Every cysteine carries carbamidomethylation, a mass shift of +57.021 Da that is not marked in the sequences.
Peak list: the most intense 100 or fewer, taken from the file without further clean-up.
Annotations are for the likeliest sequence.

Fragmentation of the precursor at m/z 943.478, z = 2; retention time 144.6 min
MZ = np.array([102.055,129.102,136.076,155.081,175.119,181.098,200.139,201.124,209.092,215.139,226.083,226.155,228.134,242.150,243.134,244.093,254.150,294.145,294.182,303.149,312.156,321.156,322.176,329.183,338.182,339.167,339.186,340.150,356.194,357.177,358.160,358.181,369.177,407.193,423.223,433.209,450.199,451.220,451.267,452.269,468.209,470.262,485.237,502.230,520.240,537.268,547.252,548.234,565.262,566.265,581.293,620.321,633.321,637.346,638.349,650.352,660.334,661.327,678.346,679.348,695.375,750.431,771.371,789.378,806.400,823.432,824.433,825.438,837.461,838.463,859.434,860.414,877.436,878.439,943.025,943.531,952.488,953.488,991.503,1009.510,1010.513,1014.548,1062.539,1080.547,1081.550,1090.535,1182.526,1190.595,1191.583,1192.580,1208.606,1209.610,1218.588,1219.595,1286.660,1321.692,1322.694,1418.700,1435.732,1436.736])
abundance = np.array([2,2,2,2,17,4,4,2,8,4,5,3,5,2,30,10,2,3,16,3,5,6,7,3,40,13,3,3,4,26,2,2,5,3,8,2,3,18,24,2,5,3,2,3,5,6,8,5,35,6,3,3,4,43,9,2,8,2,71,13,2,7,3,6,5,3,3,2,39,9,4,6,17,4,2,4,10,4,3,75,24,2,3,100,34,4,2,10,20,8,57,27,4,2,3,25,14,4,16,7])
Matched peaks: 175.12: y1 +R; 338.18: y2 +Y; 451.27: y3 +I; 637.35: y4 +W; 750.43: y5 +I; 837.46: y6 +S; 952.49: y7 +D; 1009.51: y8 +G; 1080.55: y9 +A; 1208.61: y10 +Q; 1321.69: y11 +L; 1435.73: y12 +N; 209.09: b2 +(pyro)-QP; 322.18: b3 +L; 451.22: b4 +E; 565.26: b5 +N; 678.35: b6 +L; 806.40: b7 +Q; 877.44: b8 +A; 321.16: y2-NH3; 620.32: y4-NH3; 991.50: y8-H2O; 1062.54: y9-H2O; 1190.60: y10-H2O; 1191.58: y10-NH3; 1418.70: y12-NH3; 433.21: b4-H2O; 547.25: b5-H2O; 548.23: b5-NH3; 660.33: b6-H2O; 789.38: b7-NH3; 859.43: b8-H2O; 860.41: b8-NH3; 181.10: a2; 294.18: a3; 423.22: a4; 537.27: a5; 650.35: a6; 200.14: NL-CO internal; 201.12: SI internal; 215.14: LE-CO internal; 226.08: EN-H2O internal; 228.13: NL internal; 242.15: LQ internal; 243.13: LE internal; 244.09: EN internal; 339.17: LEN-H2O internal; 356.19: NLQ internal; 357.18: LEN internal; 470.26: LENL internal; 485.24: ENLQ internal; 502.23: DSIW internal; 695.38: PLENLQ internal; 102.06: Imm-E; 136.08: Imm-Y; 339.19: y2 isotope; 358.18: LEN internal isotope; 452.27: y3 isotope; 566.27: b5 isotope; 638.35: y4 isotope; 679.35: b6 isotope; 838.46: y6 isotope; 878.44: b8 isotope; 953.49: y7 isotope; 1010.51: y8 isotope; 1081.55: y9 isotope; 1192.58: y10-NH3 isotope; 1209.61: y10 isotope; 1322.69: y11 isotope; 1436.74: y12 isotope
Top hit: (pyro)-QPLENLQAGDSIWIYR
P(correct): 0.99
Modifications: cyclisation to pyroglutamate on the N-terminus; Matched intensity: 92%; Bonds covered: 14 of 15; Protein match: Sciellin (SCEL, O95171); Residues: 655-670

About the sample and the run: Organism: Homo sapiens. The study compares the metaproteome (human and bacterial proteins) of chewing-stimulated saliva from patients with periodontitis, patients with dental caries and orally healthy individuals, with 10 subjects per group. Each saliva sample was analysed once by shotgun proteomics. Conditions of this sample: material: stimulated saliva; extract: LysC and trypsin digest; method: nano-LC C18 reversed phase, Q Exactive HF, top12 DDA HCD. Proteolysis was carried out with trypsin. The data were collected using HCD fragmentation.